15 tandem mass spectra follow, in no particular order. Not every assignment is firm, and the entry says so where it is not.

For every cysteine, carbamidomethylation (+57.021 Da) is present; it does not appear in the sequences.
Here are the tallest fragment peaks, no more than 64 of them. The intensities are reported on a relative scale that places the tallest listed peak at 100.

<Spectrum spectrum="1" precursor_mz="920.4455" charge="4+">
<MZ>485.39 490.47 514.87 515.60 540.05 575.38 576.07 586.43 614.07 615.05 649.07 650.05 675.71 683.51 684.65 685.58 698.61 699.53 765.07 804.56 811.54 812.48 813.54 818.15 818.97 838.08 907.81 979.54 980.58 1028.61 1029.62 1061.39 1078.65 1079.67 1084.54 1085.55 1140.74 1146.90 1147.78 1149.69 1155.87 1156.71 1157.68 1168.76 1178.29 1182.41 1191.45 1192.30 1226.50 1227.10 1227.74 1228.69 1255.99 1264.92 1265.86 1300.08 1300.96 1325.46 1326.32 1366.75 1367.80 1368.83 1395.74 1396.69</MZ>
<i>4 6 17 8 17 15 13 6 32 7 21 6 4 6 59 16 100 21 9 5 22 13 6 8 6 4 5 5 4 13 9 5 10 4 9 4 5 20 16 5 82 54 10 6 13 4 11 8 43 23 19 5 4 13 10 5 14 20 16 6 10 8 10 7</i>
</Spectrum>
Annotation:
ion	m/z
y5	485.39
b10(2+)	490.47
y10(2+)	514.87
b11(2+)	540.05
b12(2+)	575.38
y6	586.43
y12(2+)	614.07
b13(2+)	649.07
b7	683.51
b14(2+)	684.65
b8	811.54
b8 isotope	812.48
b10	979.54
y10	1028.61
y10 isotope	1029.62
b11	1078.65
b11 isotope	1079.67
b12	1149.69
y24(2+)	1155.87
b25(2+)	1168.76
y25(2+)	1191.45
b26(2+) or y12	1226.50
y26(2+)	1264.92
b28(2+)	1325.46
b14	1367.80
b14 isotope	1368.83
Candidate sequences: {"RGESGPVQPAVAFAPNGTAAQNTGGDPTPNCATGPAIK isolated at M+2": "60%", "RGESGPVQPAVAFAPN[+0.9840]GTAAQNTGGDPTPNCATGPAIK isolated at M+1": "25%", "something else": "15%"}
Either deamidation, or the instrument picked a heavier isotope.
From protein: TNase-like domain-containing protein (CHLRE_01g048150v5, A0A2K3E7W0); Location: 204-241; Observed mass: 3677.753 Da (M+2 peak)

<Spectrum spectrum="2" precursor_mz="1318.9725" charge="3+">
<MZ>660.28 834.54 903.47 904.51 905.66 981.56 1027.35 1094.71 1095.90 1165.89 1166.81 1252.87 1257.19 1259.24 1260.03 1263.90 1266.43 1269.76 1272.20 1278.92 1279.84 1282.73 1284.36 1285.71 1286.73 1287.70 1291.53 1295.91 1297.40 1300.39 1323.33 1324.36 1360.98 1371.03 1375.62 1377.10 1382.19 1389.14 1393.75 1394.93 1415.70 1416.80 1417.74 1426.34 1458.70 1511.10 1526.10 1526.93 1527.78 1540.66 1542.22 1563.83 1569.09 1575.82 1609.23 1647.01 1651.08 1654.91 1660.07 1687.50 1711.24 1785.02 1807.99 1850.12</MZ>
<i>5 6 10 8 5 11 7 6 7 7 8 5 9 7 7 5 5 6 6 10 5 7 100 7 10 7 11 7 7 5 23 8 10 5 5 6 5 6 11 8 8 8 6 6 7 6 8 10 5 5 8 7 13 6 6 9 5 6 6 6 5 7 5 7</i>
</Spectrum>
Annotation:
ion	m/z
y9	834.54
y10	981.56
y11	1094.71
y13	1278.92
y13 isotope	1279.84
b11	1282.73
y14	1393.75
y14 isotope	1394.93
b13	1540.66
y29(2+)	1569.09
y31(2+)	1647.01
y33(2+)	1785.02
Candidate sequences: {"KQEFEGVSYTIEELTENSFN[+0.9840]DVDIALFSAGGSISKK isolated at M+1": "45%", "KQEFEGVSYTIEELTEN[+0.9840]SFNDVDIALFSAGGSISKK isolated at M+1": "45%"}
From protein: aspartate-semialdehyde dehydrogenase (CHLRE_09g389689v5, A8J173); Location: 75-110; Observed mass: 3953.896 Da (M+1 peak)

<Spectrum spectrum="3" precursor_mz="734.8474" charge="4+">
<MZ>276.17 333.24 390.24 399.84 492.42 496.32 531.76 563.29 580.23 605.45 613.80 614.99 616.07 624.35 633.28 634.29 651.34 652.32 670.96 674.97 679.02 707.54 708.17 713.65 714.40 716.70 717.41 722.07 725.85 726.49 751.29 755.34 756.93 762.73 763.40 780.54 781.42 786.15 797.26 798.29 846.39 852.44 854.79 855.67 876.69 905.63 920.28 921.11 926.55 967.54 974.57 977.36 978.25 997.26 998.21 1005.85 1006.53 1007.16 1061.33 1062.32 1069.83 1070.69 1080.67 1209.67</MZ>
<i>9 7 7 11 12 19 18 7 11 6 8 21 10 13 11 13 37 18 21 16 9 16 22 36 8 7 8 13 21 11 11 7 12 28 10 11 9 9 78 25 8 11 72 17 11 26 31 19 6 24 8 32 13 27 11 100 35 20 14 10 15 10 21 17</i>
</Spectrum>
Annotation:
ion	m/z
b5-NH3	563.29
b5	580.23
b6-H2O	633.28
b6-NH3	634.29
b6	651.34
b6 isotope	652.32
y19(3+)	713.65
y20(3+)	762.73
y14(2+)	797.26
b16-H2O(2+)	846.39
y15(2+)	854.79
y16(2+)	920.28
b8	926.55
y17(2+)	977.36
y18(2+)	1005.85
y19(2+)	1069.83
y10-NH3	1209.67
Candidate sequences: {"CGTNFAFQGNMDPGVLFGSKDFIEKR isolated at M+1": "20%", "CGTNFAFQGN[+0.9840]MDPGVLFGSKDFIEKR": "10%", "something else": "70%"}
Observed mass: 2935.360 Da (M+1 peak)

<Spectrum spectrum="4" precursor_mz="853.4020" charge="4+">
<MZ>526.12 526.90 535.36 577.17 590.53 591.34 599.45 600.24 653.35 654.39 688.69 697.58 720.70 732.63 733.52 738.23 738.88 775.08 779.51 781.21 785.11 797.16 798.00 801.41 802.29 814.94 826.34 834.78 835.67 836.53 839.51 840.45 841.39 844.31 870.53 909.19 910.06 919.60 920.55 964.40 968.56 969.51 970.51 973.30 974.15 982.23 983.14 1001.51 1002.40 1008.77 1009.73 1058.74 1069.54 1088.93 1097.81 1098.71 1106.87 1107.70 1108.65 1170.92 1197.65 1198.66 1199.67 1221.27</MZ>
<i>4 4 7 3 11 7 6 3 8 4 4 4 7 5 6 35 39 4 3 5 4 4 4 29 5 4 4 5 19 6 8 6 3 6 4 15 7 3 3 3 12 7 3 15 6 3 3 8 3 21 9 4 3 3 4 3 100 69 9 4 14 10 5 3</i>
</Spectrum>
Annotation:
ion	m/z
b9-H2O(2+)	590.53
b5	653.35
b5 isotope	654.39
y21(3+)	738.23
y15(2+)	785.11
y16(2+)	835.67
b6	839.51
y17(2+)	909.19
b7	968.56
b7 isotope	969.51
y18(2+)	973.30
y19(2+)	1008.77
y21(2+)	1106.87
b9	1197.65
b9 isotope	1198.66
y23(2+)	1221.27
Candidate sequences: {"DRYAFWETQPVAQFTEGSEPAEDGPIDKPK isolated at M+2": "98%"}
From protein: Glycylpeptide N-tetradecanoyltransferase (CHLRE_06g251100v5, A0A2K3DM01); Location: 10-39; Observed mass: 3409.579 Da (M+2 peak); Residues whose order the peaks leave open: D1-F5, T8-Q9, P10-V11, E16-K30

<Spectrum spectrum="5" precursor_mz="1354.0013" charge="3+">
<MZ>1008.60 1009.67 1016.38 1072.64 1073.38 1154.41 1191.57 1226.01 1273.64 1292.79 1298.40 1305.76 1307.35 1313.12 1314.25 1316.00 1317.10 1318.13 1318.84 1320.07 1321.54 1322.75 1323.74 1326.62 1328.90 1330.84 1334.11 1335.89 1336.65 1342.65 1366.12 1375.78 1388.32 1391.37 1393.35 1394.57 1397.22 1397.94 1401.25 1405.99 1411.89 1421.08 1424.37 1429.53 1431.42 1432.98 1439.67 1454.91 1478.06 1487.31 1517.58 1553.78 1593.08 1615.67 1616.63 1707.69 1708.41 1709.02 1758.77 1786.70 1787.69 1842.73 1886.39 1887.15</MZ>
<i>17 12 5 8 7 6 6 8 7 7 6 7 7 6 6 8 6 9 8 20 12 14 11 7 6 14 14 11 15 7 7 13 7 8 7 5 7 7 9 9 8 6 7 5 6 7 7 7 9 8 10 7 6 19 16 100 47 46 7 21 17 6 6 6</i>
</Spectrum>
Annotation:
ion	m/z
y8	1008.60
y8 isotope	1009.67
y19(2+)	1072.64
y20(2+)	1154.41
b21-H2O(2+) or b21-NH3(2+)	1226.01
y11	1292.79
y12	1405.99
y25-H2O(2+)	1478.06
b27-H2O(2+) or b27-NH3(2+)	1517.58
y27(2+) or b29-H2O(2+)	1615.67
y29(2+)	1707.69
y31(2+)	1786.70
Candidate sequences: {"QCAQGTPSPCIFEYIYLARPDSVLNGIPVYNFQLK isolated at M+1": "40%", "QCAQGTPSPCIFEYIYLARPDSVLN[+0.9840]GIPVYNFQLK": "5%", "something else": "55%"}
Either deamidation, or the instrument picked a heavier isotope.
Observed mass: 4058.982 Da (M+1 peak)

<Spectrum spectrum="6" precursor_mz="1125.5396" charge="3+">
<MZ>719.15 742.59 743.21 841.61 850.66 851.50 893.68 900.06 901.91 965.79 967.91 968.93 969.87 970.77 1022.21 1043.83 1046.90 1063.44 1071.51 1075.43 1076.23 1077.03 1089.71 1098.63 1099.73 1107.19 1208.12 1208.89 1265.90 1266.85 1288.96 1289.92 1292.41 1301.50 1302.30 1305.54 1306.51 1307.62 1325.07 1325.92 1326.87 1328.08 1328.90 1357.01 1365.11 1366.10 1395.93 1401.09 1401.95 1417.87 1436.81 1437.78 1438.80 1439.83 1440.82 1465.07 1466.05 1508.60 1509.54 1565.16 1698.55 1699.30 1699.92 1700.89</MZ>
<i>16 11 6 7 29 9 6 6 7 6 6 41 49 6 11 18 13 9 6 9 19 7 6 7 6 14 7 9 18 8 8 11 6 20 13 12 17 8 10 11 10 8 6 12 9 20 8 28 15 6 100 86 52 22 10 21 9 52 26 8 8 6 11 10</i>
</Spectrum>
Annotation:
ion	m/z
y10	1098.63
y10 isotope	1099.73
y22(2+)	1208.89
y24(2+)	1301.50
y25(2+)	1366.10
y26(2+)	1401.09
y13	1417.87
y27(2+)	1436.81
y28(2+)	1465.07
y29(2+)	1508.60
y30(2+)	1565.16
Candidate sequences: {"NMISGAAQADVCLLMVPADGN[+0.9840]FTTAIQKGDHK": "30%", "NMISGAAQ[+0.9840]ADVCLLMVPADGNFTTAIQKGDHK": "20%", "NMISGAAQADVCLLMVPADGNFTTAIQ[+0.9840]KGDHK": "15%", "something else": "35%"}
The peaks do not settle the modification site.
Observed mass: 3373.597 Da

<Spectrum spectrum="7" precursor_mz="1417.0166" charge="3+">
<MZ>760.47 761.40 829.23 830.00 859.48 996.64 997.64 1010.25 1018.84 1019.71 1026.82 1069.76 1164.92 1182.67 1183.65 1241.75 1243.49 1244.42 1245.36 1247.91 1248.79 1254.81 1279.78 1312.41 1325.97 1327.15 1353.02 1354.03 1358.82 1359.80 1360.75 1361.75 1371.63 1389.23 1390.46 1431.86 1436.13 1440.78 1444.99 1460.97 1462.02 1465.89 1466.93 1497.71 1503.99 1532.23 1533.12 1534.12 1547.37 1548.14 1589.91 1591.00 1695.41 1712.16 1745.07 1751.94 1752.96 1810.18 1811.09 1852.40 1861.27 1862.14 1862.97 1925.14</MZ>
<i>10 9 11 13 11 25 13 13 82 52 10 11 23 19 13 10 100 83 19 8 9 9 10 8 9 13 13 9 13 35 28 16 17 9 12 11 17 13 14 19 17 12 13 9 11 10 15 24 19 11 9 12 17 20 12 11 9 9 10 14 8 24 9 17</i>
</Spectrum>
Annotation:
ion	m/z
y6	760.47
y7	859.48
y17(2+)	1018.84
y9	1182.67
y9 isotope	1183.65
b12	1358.82
y35(3+)	1359.80
y25(2+)	1444.99
y12	1465.89
b28(2+)	1533.12
b15	1751.94
b15 isotope	1752.96
y32(2+)	1861.27
Candidate sequences: {"LGELLPSDRDYVTYEGSLTTPPCSEGLLWHVMTQPQR isolated at M+3": "85%", "something else": "15%"}
Observed mass: 4248.028 Da (M+3 peak); Residues whose order the peaks leave open: L1-G2, E3-L5, P6-V12, T13-E15, G16-T20, P21-E25, G26-L28, W29-H30, M32-R37

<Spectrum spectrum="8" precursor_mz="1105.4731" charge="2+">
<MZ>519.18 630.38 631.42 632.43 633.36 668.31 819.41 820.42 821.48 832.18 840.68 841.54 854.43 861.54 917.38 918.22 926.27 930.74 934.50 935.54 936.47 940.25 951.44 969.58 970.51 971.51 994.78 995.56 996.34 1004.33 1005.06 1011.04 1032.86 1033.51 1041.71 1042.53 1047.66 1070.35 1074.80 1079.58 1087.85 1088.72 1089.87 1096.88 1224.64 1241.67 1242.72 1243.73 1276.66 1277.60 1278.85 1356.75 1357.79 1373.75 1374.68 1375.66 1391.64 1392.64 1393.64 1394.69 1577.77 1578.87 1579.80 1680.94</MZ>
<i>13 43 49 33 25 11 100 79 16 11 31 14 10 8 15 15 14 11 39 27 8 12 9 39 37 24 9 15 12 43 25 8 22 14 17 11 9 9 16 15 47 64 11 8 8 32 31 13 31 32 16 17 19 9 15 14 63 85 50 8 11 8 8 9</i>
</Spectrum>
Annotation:
ion	m/z
y5	633.36
b7	668.31
y7	819.41
y14(2+)	840.68
b8	854.43
y8-NH3 or y16-H2O(2+)	917.38
y8	934.50
y8 isotope	935.54
b9-H2O	951.44
b9	969.58
y9	1047.66
y11-NH3	1224.64
y11	1241.67
y11 isotope	1242.72
b12	1276.66
y12	1356.75
b13-H2O	1373.75
b13-NH3	1374.68
b13-NH3 isotope	1375.66
b13	1391.64
b15	1577.77
b15 isotope	1578.87
Candidate sequences: {"ATVSGDHWDHGLN[+0.9840]GENWEGK": "99%"}
Precursor error: -6.5 ppm; From protein: Carbonic anhydrase 1 (CAH1, P20507); Location: 33-52; Observed mass: 2208.932 Da; Residues whose order the peaks leave open: A1-D6, H10-G11, G14-E15, N16-K20

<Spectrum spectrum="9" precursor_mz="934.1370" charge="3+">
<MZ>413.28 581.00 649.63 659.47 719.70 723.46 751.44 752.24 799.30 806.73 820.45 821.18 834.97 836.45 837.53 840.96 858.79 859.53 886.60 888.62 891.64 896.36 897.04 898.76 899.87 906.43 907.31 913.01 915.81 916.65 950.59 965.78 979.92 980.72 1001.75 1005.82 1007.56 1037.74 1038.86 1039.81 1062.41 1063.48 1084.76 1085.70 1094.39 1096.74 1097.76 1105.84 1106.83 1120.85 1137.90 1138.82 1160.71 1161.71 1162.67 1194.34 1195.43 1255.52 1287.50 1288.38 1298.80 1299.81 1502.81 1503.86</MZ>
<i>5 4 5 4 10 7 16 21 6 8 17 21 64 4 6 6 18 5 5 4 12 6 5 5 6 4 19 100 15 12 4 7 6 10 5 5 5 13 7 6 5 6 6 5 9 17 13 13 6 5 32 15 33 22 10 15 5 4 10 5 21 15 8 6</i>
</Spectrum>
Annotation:
ion	m/z
b4	413.28
y10(2+)	581.00
y13(2+)	751.44
b14(2+)	752.24
b15(2+) or y22(3+)	820.45
y7	836.45
y15(2+) or y23(3+)	858.79
y16(2+)	915.81
y8	950.59
y17(2+)	979.92
y18(2+)	1037.74
y9	1063.48
b10	1084.76
b10 isotope	1085.70
y19(2+)	1094.39
y20(2+)	1137.90
y10	1160.71
y10 isotope	1161.71
y21(2+)	1194.34
y23(2+)	1287.50
b12	1298.80
b12 isotope	1299.81
b14	1502.81
b14 isotope	1503.86
Candidate sequences: {"ILDAISIDKDVDGFHPLNIGCLAM[+15.9949]R isolated at M+1": "99%"}
From protein: Uncharacterized protein (CHLRE_03g182450v5, A8JH65); Location: 152-176; Observed mass: 2799.389 Da (M+1 peak); Residues whose order the peaks leave open: D3-A4, V11-D12, G13-F14, I19-R25

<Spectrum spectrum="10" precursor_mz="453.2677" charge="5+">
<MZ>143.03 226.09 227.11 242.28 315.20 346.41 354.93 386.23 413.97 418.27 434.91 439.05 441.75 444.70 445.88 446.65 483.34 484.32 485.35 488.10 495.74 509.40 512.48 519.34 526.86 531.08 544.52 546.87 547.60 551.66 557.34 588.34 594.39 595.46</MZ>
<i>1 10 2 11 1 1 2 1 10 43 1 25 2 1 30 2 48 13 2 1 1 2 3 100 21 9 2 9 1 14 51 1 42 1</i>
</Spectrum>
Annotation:
ion	m/z
y2-H2O	226.09
y5(2+)	242.28
y7(2+)	354.93
y5	483.34
y5 isotope	484.32
b18(3+)	519.34
b19(3+)	551.66
b14(2+) or b20(3+)	594.39
Candidate sequences: {"AAAAKPAAPKPAAAKPAAPQPAAPK": "45%", "QLIPVLSSGSSKAKAVGGVPAAPK": "35%", "something else": "20%"}
More than one peptide fits the precursor and some of the fragments.
Observed mass: 2261.302 Da

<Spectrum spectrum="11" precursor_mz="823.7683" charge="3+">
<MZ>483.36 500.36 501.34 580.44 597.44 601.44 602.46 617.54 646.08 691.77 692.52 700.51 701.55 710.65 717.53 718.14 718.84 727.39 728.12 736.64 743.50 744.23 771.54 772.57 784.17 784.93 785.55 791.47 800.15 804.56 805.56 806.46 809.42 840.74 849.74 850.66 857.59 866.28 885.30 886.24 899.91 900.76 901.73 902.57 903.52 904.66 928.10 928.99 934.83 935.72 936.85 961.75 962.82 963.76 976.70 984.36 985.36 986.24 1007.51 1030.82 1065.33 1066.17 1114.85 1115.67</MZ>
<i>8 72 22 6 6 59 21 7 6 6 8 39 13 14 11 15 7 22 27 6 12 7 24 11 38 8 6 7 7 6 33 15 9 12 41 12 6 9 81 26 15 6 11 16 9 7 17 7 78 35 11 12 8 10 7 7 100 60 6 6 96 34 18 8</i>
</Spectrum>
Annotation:
ion	m/z
y4	500.36
y4 isotope	501.34
b7-NH3	580.44
b7	597.44
y5	601.44
y5 isotope	602.46
y6	700.51
y6 isotope	701.55
b15(2+)	727.39
y7	771.54
y7 isotope	772.57
b16(2+)	784.17
b9-NH3	791.47
b17-H2O(2+)	840.74
b17(2+)	849.74
b18(2+)	885.30
y8	902.57
y8 isotope	903.52
b19(2+)	934.83
b20(2+)	985.36
Candidate sequences: {"GGAIIANPNCSTIIALMAVTPLDR isolated at M+1": "85%", "GGAIIANPN[+0.9840]CSTIIALMAVTPLDR": "5%"}
Either deamidation, or the instrument picked a heavier isotope.
From protein: aspartate-semialdehyde dehydrogenase (CHLRE_09g389689v5, A8J173); Location: 155-178; Observed mass: 2468.283 Da (M+1 peak); Residues whose order the peaks leave open: G1-N7, P8-A15, P21-R24

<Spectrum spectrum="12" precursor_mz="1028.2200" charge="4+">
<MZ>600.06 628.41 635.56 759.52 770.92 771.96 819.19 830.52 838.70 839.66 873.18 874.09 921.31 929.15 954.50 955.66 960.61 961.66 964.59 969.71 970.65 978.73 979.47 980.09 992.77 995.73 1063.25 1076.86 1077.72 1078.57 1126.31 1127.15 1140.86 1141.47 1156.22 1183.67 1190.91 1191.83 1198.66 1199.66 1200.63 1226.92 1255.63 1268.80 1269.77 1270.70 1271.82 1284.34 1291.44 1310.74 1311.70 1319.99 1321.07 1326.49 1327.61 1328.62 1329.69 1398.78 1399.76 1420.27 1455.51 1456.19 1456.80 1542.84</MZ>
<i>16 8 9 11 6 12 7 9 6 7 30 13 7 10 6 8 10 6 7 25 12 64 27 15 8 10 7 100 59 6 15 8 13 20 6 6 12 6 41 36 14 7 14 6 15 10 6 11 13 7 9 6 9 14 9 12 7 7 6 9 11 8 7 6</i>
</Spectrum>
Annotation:
ion	m/z
y11(2+)	600.06
y12(2+)	635.56
y6	759.52
y7	830.52
b17(2+)	929.15
y29(3+)	960.61
b18(2+)	978.73
y20(2+)	992.77
y22(2+)	1076.86
y23(2+)	1126.31
y34(3+)	1140.86
y24(2+)	1190.91
y11	1198.66
y11 isotope	1199.66
y12	1269.77
y12 isotope	1270.70
b25(2+)	1284.34
b26(2+)	1319.99
y27(2+)	1326.49
b12	1328.62
b12 isotope	1329.69
y13	1398.78
y13 isotope	1399.76
b29(2+)	1455.51
b13	1456.80
Candidate sequences: {"EGDEEKPEGEEVKAAEEVPAGEEGAAAEAPAAEAPKEEEK isolated at M+3": "90%"}
From protein: Hyaluronan/mRNA-binding protein domain-containing protein (CHLRE_09g393358v5, A8J087); Location: 156-195; Observed mass: 4108.851 Da (M+3 peak); Residues whose order the peaks leave open: E1-K6, P7-E11, A14-E16, P19-A20, G21-A25, P30-E33, P35-K40

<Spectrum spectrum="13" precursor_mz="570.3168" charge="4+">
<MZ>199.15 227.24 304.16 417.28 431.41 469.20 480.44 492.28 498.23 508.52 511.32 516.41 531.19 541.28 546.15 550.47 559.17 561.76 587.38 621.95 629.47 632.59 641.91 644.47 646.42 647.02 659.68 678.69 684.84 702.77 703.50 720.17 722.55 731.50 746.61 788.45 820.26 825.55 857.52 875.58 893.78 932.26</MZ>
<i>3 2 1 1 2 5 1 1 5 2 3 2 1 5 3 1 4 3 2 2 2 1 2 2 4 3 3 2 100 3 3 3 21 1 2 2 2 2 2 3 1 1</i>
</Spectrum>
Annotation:
ion	m/z
a2	199.15
b2	227.24
y12(3+)	469.20
y5	629.47
b12(2+)	646.42
y18(3+)	684.84
b13(2+)	720.17
y19(3+)	722.55
Candidate sequences: {"LLGAHFFSPAHIM[+15.9949]PLLEIVR isolated at M+1": "98%"}
From protein: Uncharacterized protein (CHLRE_16g695050v5, A0A2K3CS97); Location: 447-466; Observed mass: 2277.238 Da (M+1 peak); Residues whose order the peaks leave open: G3-S8, P9-I12, P14-L15, L16-R20

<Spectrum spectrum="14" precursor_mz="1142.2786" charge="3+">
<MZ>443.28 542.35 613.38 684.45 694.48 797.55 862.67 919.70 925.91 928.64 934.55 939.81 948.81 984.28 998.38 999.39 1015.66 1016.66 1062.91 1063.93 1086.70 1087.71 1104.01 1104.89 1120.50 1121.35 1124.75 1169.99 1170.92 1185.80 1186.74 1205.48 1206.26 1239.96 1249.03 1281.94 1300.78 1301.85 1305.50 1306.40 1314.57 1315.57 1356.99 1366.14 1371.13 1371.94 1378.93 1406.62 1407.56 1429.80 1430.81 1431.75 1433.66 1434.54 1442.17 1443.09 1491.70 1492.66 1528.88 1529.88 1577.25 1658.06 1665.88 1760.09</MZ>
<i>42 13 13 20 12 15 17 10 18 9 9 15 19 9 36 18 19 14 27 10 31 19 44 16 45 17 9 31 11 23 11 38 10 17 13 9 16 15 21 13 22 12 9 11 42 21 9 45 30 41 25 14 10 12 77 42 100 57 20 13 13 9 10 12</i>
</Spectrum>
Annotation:
ion	m/z
y4	443.28
y5	542.35
y6	613.38
y7	684.45
b6	694.48
y8	797.55
b8	862.67
y9	928.64
y19(2+)	984.28
b19(2+)	998.38
y10	1015.66
y11	1086.70
y11 isotope	1087.71
y32(3+)	1104.01
b21(2+)	1120.50
b22(2+)	1169.99
y12	1185.80
y12 isotope	1186.74
y23(2+)	1205.48
y13	1300.78
y13 isotope	1301.85
b26(2+)	1371.13
b27(2+)	1406.62
y14	1429.80
y14 isotope	1430.81
b28(2+)	1442.17
b29(2+)	1491.70
y16	1665.88
b17	1760.09
Candidate sequences: {"DRPVLLPAPGVQ[+0.9840]LTSLTHVEDVASMLAAVPGNR": "65%", "DRPVLLPAPGVQLTSLTHVEDVASMLAAVPGNR isolated at M+1": "20%"}
Either deamidation, or the instrument picked a heavier isotope.
Observed mass: 3423.814 Da

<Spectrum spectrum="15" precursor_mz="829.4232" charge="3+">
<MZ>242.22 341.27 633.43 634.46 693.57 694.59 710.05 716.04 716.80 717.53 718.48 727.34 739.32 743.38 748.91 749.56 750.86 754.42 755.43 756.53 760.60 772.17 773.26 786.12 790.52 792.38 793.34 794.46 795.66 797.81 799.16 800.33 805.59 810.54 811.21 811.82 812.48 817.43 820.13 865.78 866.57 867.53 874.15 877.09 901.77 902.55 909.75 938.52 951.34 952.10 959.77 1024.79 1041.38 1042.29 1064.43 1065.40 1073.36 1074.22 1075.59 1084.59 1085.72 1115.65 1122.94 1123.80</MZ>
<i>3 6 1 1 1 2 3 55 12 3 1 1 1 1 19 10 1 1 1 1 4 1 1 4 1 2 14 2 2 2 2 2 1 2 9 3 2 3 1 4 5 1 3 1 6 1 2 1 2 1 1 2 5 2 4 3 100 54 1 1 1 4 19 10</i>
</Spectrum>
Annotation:
ion	m/z
b2	242.22
b3	341.27
y19(3+)	716.04
y6	717.53
y6 isotope	718.48
y20(3+)	748.91
y16(2+)	901.77
y17(2+)	951.34
y19(2+)	1073.36
y20(2+)	1122.94
Candidate sequences: {"LQVPM[+15.9949]VAGTWPAAWMLPTTDKR isolated at M+1": "80%", "LQVPMVAGTWPAAWM[+15.9949]LPTTDKR isolated at M+1": "10%"}
The peaks do not settle the modification site.
From protein: GH16 domain-containing protein (CHLRE_02g115950v5, A0A2K3E3A1); Location: 153-174; Observed mass: 2485.248 Da (M+1 peak)

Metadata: The sample was taken from Chlamydomonas reinhardtii. The sample: run type: fraction series; strain: UTEX 2337 (cell wall-less); material: whole cells; extract: nuclear extract (CelLytic PN kit); method: size exclusion fractionation (BioSep-SEC-s4000), Orbitrap Fusion; fraction: 34. The peptides result from digestion with trypsin. Low-resolution MS/MS; allow 0.5 m/z on fragment masses.